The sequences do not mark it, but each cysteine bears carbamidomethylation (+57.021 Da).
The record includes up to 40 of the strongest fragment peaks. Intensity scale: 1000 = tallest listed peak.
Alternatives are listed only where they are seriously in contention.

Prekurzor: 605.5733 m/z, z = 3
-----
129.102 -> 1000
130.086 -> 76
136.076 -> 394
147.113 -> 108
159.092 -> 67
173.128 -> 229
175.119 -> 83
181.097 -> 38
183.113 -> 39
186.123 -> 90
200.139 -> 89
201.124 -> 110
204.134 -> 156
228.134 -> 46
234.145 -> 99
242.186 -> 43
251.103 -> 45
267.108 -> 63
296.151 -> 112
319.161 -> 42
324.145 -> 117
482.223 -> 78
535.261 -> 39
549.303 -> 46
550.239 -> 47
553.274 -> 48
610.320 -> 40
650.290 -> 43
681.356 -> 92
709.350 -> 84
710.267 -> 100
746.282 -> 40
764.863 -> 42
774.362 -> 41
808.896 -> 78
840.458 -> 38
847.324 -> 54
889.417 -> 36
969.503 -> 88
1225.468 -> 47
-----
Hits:
1) HWHEACFHCSQCR (near certain)
Modifications: only the fixed ones
Molecular formula: C75H103N27O21S3
Monoisotopic mass: 1813.6984 Da
Error: -0.2 ppm
Intensity explained: 18%
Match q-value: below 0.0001
Species: Homo sapiens
Peak assignments:
- immonium W, 159.092
- y(1), 175.119
- y(4)-17^2, 267.108
- a(2), 296.151
- b(2), 324.145
- y(4), 550.239
- y(5), 710.267
- y(11)^2, 746.282
- y(6), 847.324
- y(9), 1225.468

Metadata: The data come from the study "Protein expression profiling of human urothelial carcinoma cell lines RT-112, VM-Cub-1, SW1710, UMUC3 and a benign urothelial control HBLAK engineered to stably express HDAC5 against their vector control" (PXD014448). Sample source (organism): Homo sapiens. Experimental condition: strain: UM-UC-3; material: cultured cells; genotype: empty vector control; health: urothelial carcinoma; medium: DMEM GlutaMAX with 10% fetal calf serum. The peptides result from digestion with trypsin. Measured on Q Exactive (HCD).